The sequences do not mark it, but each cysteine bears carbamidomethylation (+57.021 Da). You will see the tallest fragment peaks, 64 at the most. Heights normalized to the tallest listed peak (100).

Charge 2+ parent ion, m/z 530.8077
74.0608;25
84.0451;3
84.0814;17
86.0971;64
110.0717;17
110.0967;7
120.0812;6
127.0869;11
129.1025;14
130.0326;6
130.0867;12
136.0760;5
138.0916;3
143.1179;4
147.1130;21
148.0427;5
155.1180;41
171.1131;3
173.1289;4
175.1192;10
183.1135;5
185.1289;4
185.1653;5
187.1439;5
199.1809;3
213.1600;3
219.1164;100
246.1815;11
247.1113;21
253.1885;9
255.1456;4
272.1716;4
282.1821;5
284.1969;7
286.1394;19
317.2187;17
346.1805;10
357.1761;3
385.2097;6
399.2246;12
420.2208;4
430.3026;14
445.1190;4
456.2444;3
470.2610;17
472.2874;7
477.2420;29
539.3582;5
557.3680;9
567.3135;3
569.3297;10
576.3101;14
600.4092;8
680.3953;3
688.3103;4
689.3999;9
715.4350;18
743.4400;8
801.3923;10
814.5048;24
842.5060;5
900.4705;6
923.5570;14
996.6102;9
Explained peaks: y(1) +K = 147.1130; y(2) +V = 246.1815; y(3) +A = 317.2187; y(4) +L = 430.3026; y(6) +AV = 600.4092; y(7) +D = 715.4350; y(8) +V = 814.5048; b(2) +M(+15.99)V = 247.1113; b(3) +V = 346.1805; y(1)-H2O = 129.1025; y(1)-NH3 = 130.0867; b(2)-CH4SO = 183.1135; b(3)-CH4SO = 282.1821; b(6)-CH4SO = 567.3135; b(7)-CH4SO = 680.3953; a(2) = 219.1164; int. AV-CO = 143.1179; int. AV = 171.1131; int. LA = 185.1289; int. VL-CO = 185.1653; int. VL = 213.1600; int. AVL = 284.1969; int. VDA = 286.1394; int. VVDA = 385.2097; int. DAVL = 399.2246; imm(K-NH3) = 84.0814; imm(L/I) = 86.0971
Matches:
1. M(+15.99)VVDAVLAVK, firm
Molecular formula: C47H85N11O14S
Calculated mass: 1059.5998 Da
Bond coverage: 7 of 9
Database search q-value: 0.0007
Species: Mus musculus

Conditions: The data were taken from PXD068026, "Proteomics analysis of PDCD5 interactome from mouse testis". Organism: Mus musculus. Recorded for this sample: material: testis; genotype: wild type; extract: PDCD5 immunoprecipitate. The digestion used trypsin. Instrument for these spectra: Q Exactive Plus. The software merged each recognised isotope cluster into one peak at charge 1.